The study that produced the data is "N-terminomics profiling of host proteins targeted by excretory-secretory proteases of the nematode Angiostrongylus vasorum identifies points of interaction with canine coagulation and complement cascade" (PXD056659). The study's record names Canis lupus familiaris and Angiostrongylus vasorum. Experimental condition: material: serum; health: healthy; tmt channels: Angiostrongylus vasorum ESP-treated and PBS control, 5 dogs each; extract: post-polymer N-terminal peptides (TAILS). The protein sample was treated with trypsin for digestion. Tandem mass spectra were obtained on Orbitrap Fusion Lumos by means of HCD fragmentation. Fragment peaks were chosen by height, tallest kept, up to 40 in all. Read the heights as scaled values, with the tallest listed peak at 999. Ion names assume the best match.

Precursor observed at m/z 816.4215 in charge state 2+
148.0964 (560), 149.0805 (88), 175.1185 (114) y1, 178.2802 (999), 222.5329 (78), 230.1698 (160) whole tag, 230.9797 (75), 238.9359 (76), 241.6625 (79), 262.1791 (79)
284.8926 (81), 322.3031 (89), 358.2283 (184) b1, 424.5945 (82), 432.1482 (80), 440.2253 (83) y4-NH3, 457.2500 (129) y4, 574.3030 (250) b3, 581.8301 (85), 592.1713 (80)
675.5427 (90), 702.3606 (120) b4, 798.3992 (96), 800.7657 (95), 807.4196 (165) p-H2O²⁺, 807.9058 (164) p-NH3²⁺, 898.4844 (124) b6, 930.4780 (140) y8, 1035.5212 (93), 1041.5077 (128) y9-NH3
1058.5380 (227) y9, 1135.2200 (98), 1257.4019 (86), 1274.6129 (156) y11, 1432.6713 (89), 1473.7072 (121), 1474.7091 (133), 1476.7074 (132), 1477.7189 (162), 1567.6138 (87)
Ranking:
#1 [TMT6plex]-QTDQPVYNPGQR (99%)
Modifications: a TMT 6/10/11-plex tag on the N-terminus
Elemental formula: C67[13C]4H111N20[15N]O23
Theoretical neutral mass: 1630.8266 Da
Explained intensity: 36%
Cleavages seen: 6 of 11
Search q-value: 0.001
Precursor neutral mass: 1630.828 Da
Residues whose order the peaks leave open: T2-D3, P5-V6, Y7-N8, P9-Q11